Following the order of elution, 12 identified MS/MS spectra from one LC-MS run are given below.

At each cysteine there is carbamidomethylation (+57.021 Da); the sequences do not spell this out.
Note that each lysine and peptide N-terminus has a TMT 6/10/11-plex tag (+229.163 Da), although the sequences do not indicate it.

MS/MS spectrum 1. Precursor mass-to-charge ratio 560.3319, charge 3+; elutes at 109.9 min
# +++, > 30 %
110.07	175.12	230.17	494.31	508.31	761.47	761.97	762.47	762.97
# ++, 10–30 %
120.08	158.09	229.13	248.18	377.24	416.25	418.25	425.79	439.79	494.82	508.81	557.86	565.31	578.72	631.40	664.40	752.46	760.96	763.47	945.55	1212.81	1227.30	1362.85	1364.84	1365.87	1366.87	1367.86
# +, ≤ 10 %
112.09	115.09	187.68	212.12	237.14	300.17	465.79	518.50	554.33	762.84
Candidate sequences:
1. FKGSHVFTAAR, 99%
Share of listed intensity explained: 42%
Protein match: Lupus La protein homolog (Ssb, P32067)
Assignments: b5^2 508.31; y1 175.12; imm. H 110.07; y5 565.31; y6 664.40; b6^2 557.86; y2-NH3 229.13; b4^2 439.79; imm. F 120.08; y1-NH3 158.09; b7^2 631.40; y9 945.55; b1 377.24; b8 1362.85; y4 418.25; parent-H2O^3 554.33; y3-NH3 300.17

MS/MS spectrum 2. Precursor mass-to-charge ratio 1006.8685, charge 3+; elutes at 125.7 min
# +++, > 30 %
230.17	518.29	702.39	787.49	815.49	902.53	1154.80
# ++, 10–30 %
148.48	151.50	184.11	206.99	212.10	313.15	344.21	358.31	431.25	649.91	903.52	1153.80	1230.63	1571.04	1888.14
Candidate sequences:
1. NSSPSISPNTSFASDGSPSPLGGIKR, 90%
Share of listed intensity explained: 57%
Protein match: 5'-3' exoribonuclease 2 (Xrn2, Q9DBR1)
Assignments: b7 902.53; b3 518.29; a6 787.49; b5 702.39; b6 815.49; b2 431.25; b7 iso1 903.52; y9 1153.80; y14 1571.04; b1 344.21

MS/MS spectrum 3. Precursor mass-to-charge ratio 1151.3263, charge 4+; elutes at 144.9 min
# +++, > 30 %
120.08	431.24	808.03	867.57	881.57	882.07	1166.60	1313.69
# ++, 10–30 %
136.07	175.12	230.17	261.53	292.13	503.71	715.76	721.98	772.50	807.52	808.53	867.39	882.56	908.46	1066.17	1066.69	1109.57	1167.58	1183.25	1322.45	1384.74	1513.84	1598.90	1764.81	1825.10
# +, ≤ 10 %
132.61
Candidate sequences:
1. TKKPGAGDTAFPGTGGFSATFDYQQAFGNSTGGFDGQAR, 90%
Share of listed intensity explained: 66%
Assignments: b11^2 881.57; b10^2 808.03; imm. F 120.08; y4 431.24; y12 1166.60; y13 1313.69; imm. Y 136.07; b9^2 772.50; y11 1109.57; y9 908.46; y14 1384.74; b16^2 1066.17; y12 iso1 1167.58; b8^2 721.98; b18^2 1183.25; y1 175.12; y8 807.52

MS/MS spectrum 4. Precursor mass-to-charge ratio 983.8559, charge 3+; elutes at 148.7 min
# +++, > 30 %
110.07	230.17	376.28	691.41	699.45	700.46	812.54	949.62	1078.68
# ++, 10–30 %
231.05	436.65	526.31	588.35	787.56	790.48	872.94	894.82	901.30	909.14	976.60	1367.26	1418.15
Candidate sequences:
1. LQLDLHEPPVSQCVQWVDEAK, 90%
Share of listed intensity explained: 66%
Protein match: Lysine-specific demethylase 9 (Rsbn1, Q80T69)
Assignments: b4 699.45; imm. H 110.07; b6 949.62; b5 812.54; b7 1078.68; b4 iso1 700.46; y1 376.28; y4 691.41; y6 976.60; y5 790.48; b8^2 588.35

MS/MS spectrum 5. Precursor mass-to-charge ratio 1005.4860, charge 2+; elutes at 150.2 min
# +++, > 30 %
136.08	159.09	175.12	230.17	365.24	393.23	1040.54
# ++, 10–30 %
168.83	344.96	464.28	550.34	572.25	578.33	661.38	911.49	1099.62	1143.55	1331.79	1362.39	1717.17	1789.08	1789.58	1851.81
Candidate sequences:
1. YANM[Oxidation]WLEYYNLER, 90%
Share of listed intensity explained: 49%
Protein match: Spliceosome associated factor 3, U4/U6 recycling protein (Sart3, Q9JLI8)
Assignments: y1 175.12; b1 393.23; a1 365.24; imm. Y 136.08; imm. W 159.09; b2 464.28; b3 578.33; y8 1099.62; a3 550.34; b5 911.49

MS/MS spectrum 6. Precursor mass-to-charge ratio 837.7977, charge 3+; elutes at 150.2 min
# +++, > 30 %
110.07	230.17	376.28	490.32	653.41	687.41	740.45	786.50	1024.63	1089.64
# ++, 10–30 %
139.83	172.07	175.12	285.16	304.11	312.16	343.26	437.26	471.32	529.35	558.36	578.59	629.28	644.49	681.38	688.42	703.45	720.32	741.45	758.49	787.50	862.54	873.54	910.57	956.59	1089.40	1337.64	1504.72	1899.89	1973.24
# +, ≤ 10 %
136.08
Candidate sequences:
1. LQSEVSTDLTAINGLSYNK, 99%
Share of listed intensity explained: 62%
Protein match: Endoribonuclease Dicer (Dicer1, Q8R418)
Assignments: b4 687.41; b8 1089.64; b5 786.50; y4 740.45; y2 490.32; y1 376.28; y3 653.41; y7 1024.63; b6 873.54; b7-H2O 956.59; b1 343.26; b4 iso1 688.42; b2 471.32; a5 758.49; b1^2 172.07; b5 iso1 787.50; y6 910.57; b6^2 437.26; b3 558.36; y4 iso1 741.45; imm. Y 136.08

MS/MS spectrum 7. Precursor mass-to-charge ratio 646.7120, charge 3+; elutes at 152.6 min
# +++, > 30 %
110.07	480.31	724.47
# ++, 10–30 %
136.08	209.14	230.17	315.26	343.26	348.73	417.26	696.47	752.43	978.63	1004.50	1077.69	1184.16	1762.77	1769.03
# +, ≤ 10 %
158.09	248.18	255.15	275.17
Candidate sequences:
1. IHPFHVLIALETYR, 90%
Share of listed intensity explained: 66%
Protein match: RNA-binding protein Ro60 (RO60, O08848)
Assignments: imm. H 110.07; b2 480.31; b4 724.47; b1 343.26; y8 978.63; a1 315.26; a4 696.47; imm. Y 136.08; y6 752.43; y9 1077.69; y1-NH3 158.09

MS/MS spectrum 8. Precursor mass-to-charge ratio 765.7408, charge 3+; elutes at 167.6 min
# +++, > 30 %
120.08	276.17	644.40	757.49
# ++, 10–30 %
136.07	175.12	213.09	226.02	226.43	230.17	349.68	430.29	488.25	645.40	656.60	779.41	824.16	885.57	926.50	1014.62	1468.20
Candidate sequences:
1. SLVDLQEELLFQYPDTR, 99%
Share of listed intensity explained: 78%
Protein match: Protein AATF (Aatf, Q9JKX4)
Assignments: b4 644.40; y2 276.17; imm. F 120.08; b5 757.49; y7 926.50; b2 430.29; y1 175.12; y4 488.25; b4 iso1 645.40; b6 885.57; y6 779.41; b7 1014.62; imm. Y 136.07

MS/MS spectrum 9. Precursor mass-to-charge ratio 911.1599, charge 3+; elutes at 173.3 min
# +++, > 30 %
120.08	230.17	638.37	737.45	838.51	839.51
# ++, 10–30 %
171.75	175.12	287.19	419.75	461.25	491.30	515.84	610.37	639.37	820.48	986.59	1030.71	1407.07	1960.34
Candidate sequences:
1. GFGFVTFMDQAGVDKVLAQSR, 90%
Share of listed intensity explained: 69%
Protein match: RNA-binding protein Musashi homolog 1 (Msi1, Q61474)
Assignments: imm. F 120.08; b4 638.37; b5 737.45; b6 838.51; y4 461.25; b1 287.19; b3 491.30; y7^2 515.84; b4 iso1 639.37; b6-H2O 820.48; y1 175.12; a4 610.37; b6^2 419.75; y7 1030.71

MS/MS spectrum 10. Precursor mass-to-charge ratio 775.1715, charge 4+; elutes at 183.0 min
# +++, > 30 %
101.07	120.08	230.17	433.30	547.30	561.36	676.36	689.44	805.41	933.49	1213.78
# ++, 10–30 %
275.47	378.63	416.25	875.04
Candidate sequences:
1. WMEEQAQSLIDKTTAAFQQGK, 90%
Share of listed intensity explained: 69%
Protein match: U1 small nuclear ribonucleoprotein C (Snrpc, Q62241)
Assignments: y2 433.30; y3 561.36; b4 805.41; b3 676.36; b5 933.49; y4 689.44; b2 547.30; imm. F 120.08; b1 416.25

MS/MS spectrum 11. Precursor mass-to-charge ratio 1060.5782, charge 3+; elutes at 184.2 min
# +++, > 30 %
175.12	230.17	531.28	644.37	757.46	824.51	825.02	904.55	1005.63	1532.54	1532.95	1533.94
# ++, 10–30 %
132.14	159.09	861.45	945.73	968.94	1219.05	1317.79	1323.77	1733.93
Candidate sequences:
1. EGDLLFTVAKDPIVNVWYSVNGER, 90%
Share of listed intensity explained: 59%
Protein match: Eukaryotic translation initiation factor 3 subunit I (Eif3i, Q9QZD9)
Assignments: b3 531.28; b10 1532.95; b10 iso1 1533.94; b4 644.37; b5 757.46; y1 175.12; b6 904.55; b7 1005.63; y7 or y14^2 824.51; imm. W 159.09

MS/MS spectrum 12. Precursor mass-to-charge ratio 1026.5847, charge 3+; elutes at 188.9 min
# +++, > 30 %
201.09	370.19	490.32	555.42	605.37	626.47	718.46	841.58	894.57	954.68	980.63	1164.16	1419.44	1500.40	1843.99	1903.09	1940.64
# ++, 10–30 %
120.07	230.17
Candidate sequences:
1. IVIATNIAETSITIDDVVYVIDGGK, 90%
Share of listed intensity explained: 55%
Protein match: ATP-dependent DNA/RNA helicase DHX36 (Dhx36, Q8VHK9)
Assignments: y3 490.32; b6 841.58; y5 718.46; b4 626.47; y4 605.37; y7 980.63; b7 954.68; b3 555.42

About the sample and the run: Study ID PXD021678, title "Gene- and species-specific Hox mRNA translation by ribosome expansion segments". Taxonomy: Mus musculus. The study asks how a stem-loop in the 5' UTR of mouse Hoxa9 mRNA recruits ribosomes through rRNA expansion segment ES9S. RNA-protein complexes were pulled down with 4xS1m-aptamer fusion RNAs (Hoxa9 elements P3 and P4 in C3H/10T1/2 cell lysate; Hoxa9 IRES180 and an unrelated viral IRES in E11.5 embryo lysate) against an aptamer-only control, and quantified by TMT 6plex. The sample: strain: FVB; material: embryo lysate; time: embryonic day 11.5; extract: 4xS1m aptamer RNA pulldown, RNase A eluate. Protein cleavage by trypsin. For these measurements the instrument was LTQ Orbitrap Elite and fragmentation was done by HCD. Low-resolution MS/MS; allow 0.5 m/z on fragment masses.